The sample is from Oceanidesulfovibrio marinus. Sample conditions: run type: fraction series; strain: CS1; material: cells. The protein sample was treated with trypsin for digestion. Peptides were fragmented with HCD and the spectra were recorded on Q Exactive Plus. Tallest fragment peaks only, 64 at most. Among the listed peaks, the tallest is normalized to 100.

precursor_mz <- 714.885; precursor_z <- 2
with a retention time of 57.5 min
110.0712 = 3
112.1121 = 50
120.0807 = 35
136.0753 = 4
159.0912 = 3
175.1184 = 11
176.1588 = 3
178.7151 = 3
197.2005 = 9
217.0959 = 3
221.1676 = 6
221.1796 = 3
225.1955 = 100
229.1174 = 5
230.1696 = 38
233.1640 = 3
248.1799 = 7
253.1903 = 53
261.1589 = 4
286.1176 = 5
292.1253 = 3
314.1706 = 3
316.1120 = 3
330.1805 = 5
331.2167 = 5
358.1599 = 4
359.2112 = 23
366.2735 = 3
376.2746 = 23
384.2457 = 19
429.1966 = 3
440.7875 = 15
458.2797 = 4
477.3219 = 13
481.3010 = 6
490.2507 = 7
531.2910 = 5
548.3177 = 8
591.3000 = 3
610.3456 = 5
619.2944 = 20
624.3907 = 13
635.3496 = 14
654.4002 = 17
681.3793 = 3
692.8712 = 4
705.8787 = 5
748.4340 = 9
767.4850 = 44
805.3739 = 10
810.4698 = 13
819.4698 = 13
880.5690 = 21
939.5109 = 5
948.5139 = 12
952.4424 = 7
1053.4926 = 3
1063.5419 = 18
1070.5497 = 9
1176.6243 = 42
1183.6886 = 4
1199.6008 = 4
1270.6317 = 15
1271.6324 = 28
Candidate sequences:
1. (+229.16)-EMEWFTK(+229.16) 99%
Chemical formula: C61[13C]8H103N11[15N]2O17S; Matched intensity: 28%; Observed mass: 1427.755 Da; Stretches of unproven order: none
Marked peaks:
110.0712 = 3 ?
112.1121 = 50 ?
120.0807 = 35 immonium F
136.0753 = 4 ?
159.0912 = 3 immonium W
175.1184 = 11 ?
176.1588 = 3 ?
178.7151 = 3 ?
197.2005 = 9 ?
217.0959 = 3 ?
221.1676 = 6 ?
221.1796 = 3 ?
225.1955 = 100 ?
229.1174 = 5 ?
230.1696 = 38 intact tag
233.1640 = 3 ?
248.1799 = 7 ?
253.1903 = 53 ?
261.1589 = 4 ?
286.1176 = 5 ?
292.1253 = 3 ?
314.1706 = 3 ?
316.1120 = 3 ?
330.1805 = 5 ?
331.2167 = 5 a1
358.1599 = 4 ?
359.2112 = 23 b1
366.2735 = 3 ?
376.2746 = 23 y1
384.2457 = 19 ?
429.1966 = 3 ?
440.7875 = 15 ?
458.2797 = 4 ?
477.3219 = 13 y2
481.3010 = 6 ?
490.2507 = 7 b2
531.2910 = 5 ?
548.3177 = 8 ?
591.3000 = 3 a3
610.3456 = 5 ?
619.2944 = 20 b3
624.3907 = 13 y3
635.3496 = 14 ?
654.4002 = 17 ?
681.3793 = 3 ?
692.8712 = 4 ?
705.8787 = 5 parent-H2O^2+
748.4340 = 9 ?
767.4850 = 44 ?
805.3739 = 10 b4
810.4698 = 13 y4
819.4698 = 13 ?
880.5690 = 21 ?
939.5109 = 5 y5
948.5139 = 12 ?
952.4424 = 7 b5
1053.4926 = 3 b6
1063.5419 = 18 ?
1070.5497 = 9 y6
1176.6243 = 42 ?
1183.6886 = 4 ?
1199.6008 = 4 ?
1270.6317 = 15 ?
1271.6324 = 28 ?